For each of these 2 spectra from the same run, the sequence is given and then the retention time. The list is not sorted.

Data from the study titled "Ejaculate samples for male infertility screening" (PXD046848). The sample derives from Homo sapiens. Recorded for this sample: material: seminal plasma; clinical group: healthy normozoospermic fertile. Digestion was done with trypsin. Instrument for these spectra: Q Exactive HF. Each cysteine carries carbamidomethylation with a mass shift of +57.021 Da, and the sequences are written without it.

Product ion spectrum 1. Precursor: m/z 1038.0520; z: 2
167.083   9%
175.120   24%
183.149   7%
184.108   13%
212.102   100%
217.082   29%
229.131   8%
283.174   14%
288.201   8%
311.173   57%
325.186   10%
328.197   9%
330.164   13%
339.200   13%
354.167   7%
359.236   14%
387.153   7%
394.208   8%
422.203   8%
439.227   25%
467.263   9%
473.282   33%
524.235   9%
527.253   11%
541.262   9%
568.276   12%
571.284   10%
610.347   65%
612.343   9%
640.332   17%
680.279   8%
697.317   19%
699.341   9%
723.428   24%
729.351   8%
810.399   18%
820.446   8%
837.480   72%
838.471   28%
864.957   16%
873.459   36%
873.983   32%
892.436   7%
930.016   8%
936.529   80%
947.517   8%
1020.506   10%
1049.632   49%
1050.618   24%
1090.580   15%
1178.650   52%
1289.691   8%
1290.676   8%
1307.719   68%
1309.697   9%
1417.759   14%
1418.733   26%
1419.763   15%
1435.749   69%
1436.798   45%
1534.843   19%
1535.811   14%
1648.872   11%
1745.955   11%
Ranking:
1. TDLPNVQEEIVNIHNALR, probability 0.99
Interpreted peaks:
167.083   9% (none)
175.120   24% (y1)
183.149   7% (none)
184.108   13% (int PN-CO)
212.102   100% (int PN)
217.082   29% (b2)
229.131   8% (none)
283.174   14% (none)
288.201   8% (y2)
311.173   57% (int PNV)
325.186   10% (int LPN)
328.197   9% (none)
330.164   13% (b3)
339.200   13% (none)
354.167   7% (none)
359.236   14% (y3)
387.153   7% (int QEE)
394.208   8% (none)
422.203   8% (none)
439.227   25% (int PNVQ)
467.263   9% (none)
473.282   33% (y4)
524.235   9% (b5-NH3)
527.253   11% (none)
541.262   9% (b5)
568.276   12% (int PNVQE)
571.284   10% (none)
610.347   65% (y5)
612.343   9% (none)
640.332   17% (b6)
680.279   8% (none)
697.317   19% (int PNVQEE)
699.341   9% (none)
723.428   24% (y6)
729.351   8% (none)
810.399   18% (none)
820.446   8% (y7-NH3)
837.480   72% (y7)
838.471   28% (none)
864.957   16% (y15-NH3^2+)
873.459   36% (y15^2+)
873.983   32% (none)
892.436   7% (none)
930.016   8% (y16^2+)
936.529   80% (y8)
947.517   8% (none)
1020.506   10% (none)
1049.632   49% (y9)
1050.618   24% (none)
1090.580   15% (none)
1178.650   52% (y10)
1289.691   8% (y11-H2O)
1290.676   8% (y11-NH3)
1307.719   68% (y11)
1309.697   9% (none)
1417.759   14% (y12-H2O)
1418.733   26% (y12-NH3)
1419.763   15% (none)
1435.749   69% (y12)
1436.798   45% (none)
1534.843   19% (y13)
1535.811   14% (none)
1648.872   11% (y14)
1745.955   11% (y15)
Eluted at 64.9 min

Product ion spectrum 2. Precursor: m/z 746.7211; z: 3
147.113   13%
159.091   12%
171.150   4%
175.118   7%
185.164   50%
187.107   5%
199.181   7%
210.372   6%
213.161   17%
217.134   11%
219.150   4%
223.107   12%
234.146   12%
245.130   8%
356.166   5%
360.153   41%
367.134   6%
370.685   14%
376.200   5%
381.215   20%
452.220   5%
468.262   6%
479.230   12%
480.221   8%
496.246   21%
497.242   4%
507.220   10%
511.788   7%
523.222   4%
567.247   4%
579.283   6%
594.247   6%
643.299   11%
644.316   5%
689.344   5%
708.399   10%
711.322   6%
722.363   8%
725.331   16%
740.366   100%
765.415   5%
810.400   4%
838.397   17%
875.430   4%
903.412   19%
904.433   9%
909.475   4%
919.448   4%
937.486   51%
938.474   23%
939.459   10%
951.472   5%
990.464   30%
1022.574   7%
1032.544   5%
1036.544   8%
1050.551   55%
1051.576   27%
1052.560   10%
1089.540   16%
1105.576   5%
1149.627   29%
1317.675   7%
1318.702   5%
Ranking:
1. VLSASLHGGDLVVSYPFDFSK, probability 0.99
Interpreted peaks:
147.113   13% (y1)
159.091   12% (none)
171.150   4% (none)
175.118   7% (none)
185.164   50% (a2)
187.107   5% (int VS)
199.181   7% (none)
210.372   6% (none)
213.161   17% (b2)
217.134   11% (int PF-CO)
219.150   4% (none)
223.107   12% (none)
234.146   12% (y2)
245.130   8% (int PF)
356.166   5% (none)
360.153   41% (none)
367.134   6% (none)
370.685   14% (y6^2+)
376.200   5% (none)
381.215   20% (y3)
452.220   5% (y7^2+)
468.262   6% (none)
479.230   12% (none)
480.221   8% (none)
496.246   21% (y4)
497.242   4% (none)
507.220   10% (none)
511.788   7% (none)
523.222   4% (int YPFD)
567.247   4% (none)
579.283   6% (none)
594.247   6% (none)
643.299   11% (y5)
644.316   5% (none)
689.344   5% (none)
708.399   10% (b7)
711.322   6% (none)
722.363   8% (y6-H2O)
725.331   16% (none)
740.366   100% (y6)
765.415   5% (b8)
810.400   4% (none)
838.397   17% (none)
875.430   4% (none)
903.412   19% (y7)
904.433   9% (none)
909.475   4% (none)
919.448   4% (b10-H2O)
937.486   51% (b10)
938.474   23% (none)
939.459   10% (none)
951.472   5% (none)
990.464   30% (y8)
1022.574   7% (a11)
1032.544   5% (b11-H2O)
1036.544   8% (none)
1050.551   55% (b11)
1051.576   27% (none)
1052.560   10% (none)
1089.540   16% (y9)
1105.576   5% (none)
1149.627   29% (b12)
1317.675   7% (none)
1318.702   5% (none)
Eluted at 59.3 min